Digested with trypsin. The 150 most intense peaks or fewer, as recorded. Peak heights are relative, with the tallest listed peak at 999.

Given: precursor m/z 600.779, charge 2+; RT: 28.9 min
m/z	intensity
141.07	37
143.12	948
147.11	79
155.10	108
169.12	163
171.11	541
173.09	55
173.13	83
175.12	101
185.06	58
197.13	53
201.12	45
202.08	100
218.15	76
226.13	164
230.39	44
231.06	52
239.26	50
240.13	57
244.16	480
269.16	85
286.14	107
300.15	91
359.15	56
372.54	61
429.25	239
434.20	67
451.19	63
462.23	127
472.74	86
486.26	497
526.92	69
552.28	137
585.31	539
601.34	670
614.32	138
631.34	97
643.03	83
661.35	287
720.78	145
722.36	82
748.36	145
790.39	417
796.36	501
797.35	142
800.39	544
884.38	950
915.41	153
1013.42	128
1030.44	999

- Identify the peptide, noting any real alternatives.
  GIDDGEQGPNAK (99%)

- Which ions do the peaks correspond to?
  a2	143.12
y1	147.11
b2	171.11
y2-17	201.12
y2	218.15
int. DD	231.06
b3	286.14
y4	429.25
y5	486.26
y6	614.32
y8	800.39
y9	915.41
y10-17	1013.42
y10	1030.44

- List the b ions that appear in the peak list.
  b2 and b3.

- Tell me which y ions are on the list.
  y1, y2, y4, y5, y6, y8, y9 and y10.